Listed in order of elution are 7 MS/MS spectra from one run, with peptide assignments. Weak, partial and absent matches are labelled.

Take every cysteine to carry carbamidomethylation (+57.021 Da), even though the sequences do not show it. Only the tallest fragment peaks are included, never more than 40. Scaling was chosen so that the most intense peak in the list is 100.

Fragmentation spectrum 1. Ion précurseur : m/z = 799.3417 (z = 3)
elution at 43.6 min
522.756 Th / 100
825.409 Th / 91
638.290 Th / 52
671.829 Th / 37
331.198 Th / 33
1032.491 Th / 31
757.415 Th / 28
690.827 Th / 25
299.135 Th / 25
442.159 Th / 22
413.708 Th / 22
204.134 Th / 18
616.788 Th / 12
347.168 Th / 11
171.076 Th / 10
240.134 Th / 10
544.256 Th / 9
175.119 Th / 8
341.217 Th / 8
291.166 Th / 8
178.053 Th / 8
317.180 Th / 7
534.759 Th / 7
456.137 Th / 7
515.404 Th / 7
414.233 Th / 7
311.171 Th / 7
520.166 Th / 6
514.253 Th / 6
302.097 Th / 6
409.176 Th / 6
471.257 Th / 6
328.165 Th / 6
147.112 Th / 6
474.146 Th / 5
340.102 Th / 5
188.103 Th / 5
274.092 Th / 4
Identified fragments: 147.112 -> y(1); 204.134 -> y(2); 317.180 -> y(3); 414.233 -> y(4); 471.257 -> y(5); 825.409 -> y(9); 474.146 -> b(5); 456.137 -> b(5)-H2O; 299.135 -> int(P(ox)GQ); 302.097 -> int(DGE)
Hits:
1. GDDGEP(ox)GQTGSP(ox)GPTGEP(ox)GPSGPP(ox)GK: 30%
Observed mass: 2395.003 Da

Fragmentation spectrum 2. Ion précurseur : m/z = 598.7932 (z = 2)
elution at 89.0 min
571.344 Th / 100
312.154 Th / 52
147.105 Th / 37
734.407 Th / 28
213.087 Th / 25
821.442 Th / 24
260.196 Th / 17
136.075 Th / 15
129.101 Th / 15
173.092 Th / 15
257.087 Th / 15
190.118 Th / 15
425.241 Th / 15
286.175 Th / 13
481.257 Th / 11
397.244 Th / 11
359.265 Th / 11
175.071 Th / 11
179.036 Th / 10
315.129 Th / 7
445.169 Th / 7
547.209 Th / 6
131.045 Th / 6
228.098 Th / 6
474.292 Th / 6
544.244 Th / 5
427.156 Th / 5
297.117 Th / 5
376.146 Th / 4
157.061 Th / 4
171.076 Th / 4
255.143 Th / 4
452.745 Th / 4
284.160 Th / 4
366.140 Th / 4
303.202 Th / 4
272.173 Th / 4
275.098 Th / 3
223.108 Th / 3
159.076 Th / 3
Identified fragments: 260.196 -> y(2); 359.265 -> y(3); 474.292 -> y(4); 571.344 -> y(5); 286.175 -> y(5)(2+); 734.407 -> y(6); 821.442 -> y(7); 131.045 -> b(1); 275.098 -> b(3); 376.146 -> b(4); 129.101 -> y(1)-H2O; 452.745 -> y(8)-H2O(2+); 481.257 -> y(9)-H2O(2+); 257.087 -> b(3)-H2O; 445.169 -> b(5)-H2O; 159.076 -> int(GT); 213.087 -> int(PD); 312.154 -> int(PDV); 425.241 -> int(PDVL); 136.075 -> Y immonium
Hits:
1. (carb)-SSGTSYPDVLK: 75%
Observed mass: 1195.572 Da

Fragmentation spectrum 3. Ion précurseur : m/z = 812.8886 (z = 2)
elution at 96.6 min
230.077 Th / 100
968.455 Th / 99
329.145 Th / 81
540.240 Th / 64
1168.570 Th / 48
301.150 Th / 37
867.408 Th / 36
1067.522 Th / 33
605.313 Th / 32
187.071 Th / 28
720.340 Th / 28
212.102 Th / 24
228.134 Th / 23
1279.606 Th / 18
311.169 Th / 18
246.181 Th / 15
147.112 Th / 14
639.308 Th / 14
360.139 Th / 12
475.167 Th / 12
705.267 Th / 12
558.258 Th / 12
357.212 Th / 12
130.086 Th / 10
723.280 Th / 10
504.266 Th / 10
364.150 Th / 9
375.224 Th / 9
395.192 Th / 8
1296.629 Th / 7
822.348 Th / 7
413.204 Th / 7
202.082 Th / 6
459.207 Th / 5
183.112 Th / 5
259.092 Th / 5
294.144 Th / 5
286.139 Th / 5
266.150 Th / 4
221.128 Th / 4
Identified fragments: 147.112 -> y(1); 246.181 -> y(2); 375.224 -> y(3); 504.266 -> y(4); 605.313 -> y(5); 720.340 -> y(6); 867.408 -> y(7); 968.455 -> y(8); 1067.522 -> y(9); 1168.570 -> y(10); 1296.629 -> y(11); 230.077 -> b(2); 329.145 -> b(3); 130.086 -> y(1)-NH3; 357.212 -> y(3)-H2O; 1279.606 -> y(11)-NH3; 540.240 -> b(5)-H2O; 639.308 -> b(6)-H2O; 202.082 -> a(2); 301.150 -> a(3); 228.134 -> int(VQ); 259.092 -> int(EE); 360.139 -> int(TEE); 364.150 -> int(TFD); 459.207 -> int(TEEV); 475.167 -> int(DTEE)
Hits:
1. (carb)-GEVQTVTFDTEEVK: 85%
Modifications: carbamylation on the N-terminus; Precursor mass error: -0.1 ppm; Explained intensity: 83%; Protein: Collagen alpha-1(XII) chain (COL12A1, Q99715); Observed mass: 1623.763 Da

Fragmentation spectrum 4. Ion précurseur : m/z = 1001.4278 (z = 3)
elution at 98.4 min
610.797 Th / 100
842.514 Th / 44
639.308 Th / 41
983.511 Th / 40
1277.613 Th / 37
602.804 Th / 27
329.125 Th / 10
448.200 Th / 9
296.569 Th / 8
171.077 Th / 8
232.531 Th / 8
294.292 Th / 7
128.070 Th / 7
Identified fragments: 610.797 -> y(14)(2+); 1277.613 -> y(15); 639.308 -> y(15)(2+); 329.125 -> b(3); 171.077 -> int(GP(ox))
Hits:
1. CPAFPNSCTCTQDSVGP(ox)P(ox)GPP(ox)GPAGGP(ox)GAK: 10%
2. CPAFPNSCTCTQDSVGPP(ox)GP(ox)P(ox)GPAGGP(ox)GAK: 10%
3. CPAFPNSCTCTQDSVGPP(ox)GPP(ox)GP(ox)AGGP(ox)GAK: 10%
Observed mass: 3001.262 Da

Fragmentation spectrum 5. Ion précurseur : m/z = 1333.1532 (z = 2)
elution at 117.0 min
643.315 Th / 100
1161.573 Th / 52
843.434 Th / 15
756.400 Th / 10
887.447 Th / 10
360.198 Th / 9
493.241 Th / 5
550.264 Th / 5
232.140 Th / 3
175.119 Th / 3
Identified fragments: 175.119 -> y(1); 232.140 -> y(2); 360.198 -> y(3); 643.315 -> y(6); 756.400 -> y(7); 843.434 -> y(8); 887.447 -> y(18)(2+); 493.241 -> int(PP(ox)GPQ); 550.264 -> int(PP(ox)GPQG)
Hits:
1. GDIGPP(ox)GPQGPP(ox)GPQGPNGLSIPGEQGR: 30%
Observed mass: 2664.292 Da

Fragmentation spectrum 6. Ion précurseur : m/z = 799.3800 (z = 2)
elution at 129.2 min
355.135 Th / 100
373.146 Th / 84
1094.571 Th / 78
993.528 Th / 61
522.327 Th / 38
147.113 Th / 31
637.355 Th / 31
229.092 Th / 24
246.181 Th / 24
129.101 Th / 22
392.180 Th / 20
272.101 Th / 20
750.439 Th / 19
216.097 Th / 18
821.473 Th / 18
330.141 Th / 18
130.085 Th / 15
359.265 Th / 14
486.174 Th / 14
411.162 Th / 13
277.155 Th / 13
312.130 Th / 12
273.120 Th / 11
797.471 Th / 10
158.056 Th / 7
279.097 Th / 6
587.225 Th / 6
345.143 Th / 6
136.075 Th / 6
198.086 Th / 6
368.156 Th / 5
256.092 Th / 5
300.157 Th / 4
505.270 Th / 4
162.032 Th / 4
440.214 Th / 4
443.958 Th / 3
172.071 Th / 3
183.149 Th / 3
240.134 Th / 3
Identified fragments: 147.113 -> y(1); 246.181 -> y(2); 359.265 -> y(3); 522.327 -> y(4); 637.355 -> y(5); 750.439 -> y(6); 821.473 -> y(7); 993.528 -> y(9); 1094.571 -> y(10); 158.056 -> b(2); 272.101 -> b(3); 373.146 -> b(4); 129.101 -> y(1)-H2O; 130.085 -> y(1)-NH3; 355.135 -> b(4)-H2O; 486.174 -> b(5)-H2O; 587.225 -> b(6)-H2O; 172.071 -> int(GN); 198.086 -> int(NT-H2O); 216.097 -> int(NT); 273.120 -> int(GNT); 277.155 -> int(YL); 279.097 -> int(DY); 300.157 -> int(DAI); 345.143 -> int(TGDA); 392.180 -> int(IDY); 136.075 -> Y immonium
Hits:
1. (carb)-GGNTMTGDAIDYLVK: 90%
Modifications: carbamylation on the N-terminus; Precursor mass error: +0.0 ppm; Explained intensity: 86%; Protein: Collagen alpha-1(XII) chain (COL12A1, Q99715); Observed mass: 1596.745 Da

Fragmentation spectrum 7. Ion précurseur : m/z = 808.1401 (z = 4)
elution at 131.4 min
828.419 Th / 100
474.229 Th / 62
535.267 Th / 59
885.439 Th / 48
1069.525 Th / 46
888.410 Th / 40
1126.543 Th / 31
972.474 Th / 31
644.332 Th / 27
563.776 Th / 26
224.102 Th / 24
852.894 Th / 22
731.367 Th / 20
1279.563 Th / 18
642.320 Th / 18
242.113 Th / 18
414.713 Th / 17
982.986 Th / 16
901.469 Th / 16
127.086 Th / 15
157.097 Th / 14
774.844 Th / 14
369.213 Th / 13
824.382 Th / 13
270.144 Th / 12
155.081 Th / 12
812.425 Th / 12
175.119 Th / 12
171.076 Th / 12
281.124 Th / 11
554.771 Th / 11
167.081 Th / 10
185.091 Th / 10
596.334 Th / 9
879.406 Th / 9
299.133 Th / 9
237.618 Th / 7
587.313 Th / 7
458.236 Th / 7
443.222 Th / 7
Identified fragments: 175.119 -> y(1); 474.229 -> y(4); 237.618 -> y(4)(2+); 587.313 -> y(5); 644.332 -> y(6); 731.367 -> y(7); 828.419 -> y(8); 414.713 -> y(8)(2+); 885.439 -> y(9); 443.222 -> y(9)(2+); 972.474 -> y(10); 1069.525 -> y(11); 535.267 -> y(11)(2+); 1126.543 -> y(12); 563.776 -> y(12)(2+); 155.081 -> b(2); 242.113 -> b(3); 299.133 -> b(4); 1279.563 -> b(14); 774.844 -> b(17)(2+); 824.382 -> b(18)(2+); 852.894 -> b(19)(2+); 888.410 -> b(20)(2+); 554.771 -> y(12)-H2O(2+); 224.102 -> b(3)-H2O; 281.124 -> b(4)-H2O; 879.406 -> b(20)-H2O(2+); 127.086 -> a(2); 157.097 -> int(GV); 167.081 -> int(PS-H2O); 171.076 -> int(P(ox)G); 185.091 -> int(PS); 270.144 -> int(P(ox)GV); 369.213 -> int(P(ox)GVV)
Hits:
1. GPSGPP(ox)GP(ox)DGNKGEP(ox)GVVGAVGTAGPSGPSGLP(ox)GER: 35%
2. GPSGP(ox)P(ox)GPDGNKGEP(ox)GVVGAVGTAGPSGPSGLP(ox)GER: 35%
Observed mass: 3228.531 Da

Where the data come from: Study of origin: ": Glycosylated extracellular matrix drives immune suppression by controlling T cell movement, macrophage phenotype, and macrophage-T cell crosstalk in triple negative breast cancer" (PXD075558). Origin (species): Homo sapiens. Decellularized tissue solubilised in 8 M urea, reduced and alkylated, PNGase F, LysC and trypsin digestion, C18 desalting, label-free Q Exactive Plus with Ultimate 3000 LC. Protease used: trypsin.